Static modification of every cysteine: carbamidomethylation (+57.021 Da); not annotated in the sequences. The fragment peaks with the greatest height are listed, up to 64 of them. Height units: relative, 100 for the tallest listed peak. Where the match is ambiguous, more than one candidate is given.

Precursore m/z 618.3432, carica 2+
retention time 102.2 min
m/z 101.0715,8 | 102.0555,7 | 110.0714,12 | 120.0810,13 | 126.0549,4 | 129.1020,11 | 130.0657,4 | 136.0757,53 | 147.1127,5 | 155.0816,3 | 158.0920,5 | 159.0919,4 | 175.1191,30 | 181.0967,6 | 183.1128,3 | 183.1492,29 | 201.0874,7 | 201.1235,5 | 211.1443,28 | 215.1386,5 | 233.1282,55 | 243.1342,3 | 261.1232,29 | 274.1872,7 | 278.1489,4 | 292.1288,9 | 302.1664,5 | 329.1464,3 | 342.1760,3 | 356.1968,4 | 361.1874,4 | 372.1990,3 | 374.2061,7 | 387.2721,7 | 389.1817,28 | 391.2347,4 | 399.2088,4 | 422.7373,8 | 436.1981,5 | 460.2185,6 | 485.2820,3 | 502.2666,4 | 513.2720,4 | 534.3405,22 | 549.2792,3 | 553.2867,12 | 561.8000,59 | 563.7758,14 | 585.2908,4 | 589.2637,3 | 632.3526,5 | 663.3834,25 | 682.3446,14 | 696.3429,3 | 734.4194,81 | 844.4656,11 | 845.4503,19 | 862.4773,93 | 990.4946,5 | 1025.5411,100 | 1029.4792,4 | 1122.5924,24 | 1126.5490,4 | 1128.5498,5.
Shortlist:
- LPYQAEFLVR (99%)
Modified residues: none | Explained intensity: 83% | Backbone bonds with an ion: 9 of 9 | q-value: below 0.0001 | Organism: Mus musculus | Residues whose order the peaks leave open: none
Ion assignments: imm(Q) at 101.0715, imm(E) at 102.0555, imm(F) at 120.0810, imm(Y) at 136.0757, y1-NH3 at 158.0920, y1 at 175.1191, a2 at 183.1492, int. AE at 201.0874, b2 at 211.1443, int. PY-CO at 233.1282, int. PY at 261.1232, y2 at 274.1872, int. YQ at 292.1288, int. QAE at 329.1464, b3-H2O at 356.1968, b3 at 374.2061, y3 at 387.2721, int. PYQ at 389.1817, y7-H2O^2+ at 422.7373, int. PYQA at 460.2185, b4 at 502.2666, y8^2+ at 513.2720, y4 at 534.3405, y9-NH3^2+ at 553.2867, y9^2+ at 561.8000, int. PYQAE at 589.2637, y5 at 663.3834, y6 at 734.4194, y7-H2O at 844.4656, y7-NH3 at 845.4503, y7 at 862.4773, y8 at 1025.5411, y9 at 1122.5924

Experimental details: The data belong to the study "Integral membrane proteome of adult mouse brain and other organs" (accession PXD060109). The sample was taken from Mus musculus. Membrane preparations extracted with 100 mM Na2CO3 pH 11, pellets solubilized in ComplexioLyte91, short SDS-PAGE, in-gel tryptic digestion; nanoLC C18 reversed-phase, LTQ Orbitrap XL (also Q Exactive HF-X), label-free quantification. Recorded for this sample: genotype: wild type; material: skeletal muscle; extract: integral membrane fraction (carbonate-extracted); time: adult. Enzyme used for proteolysis: trypsin.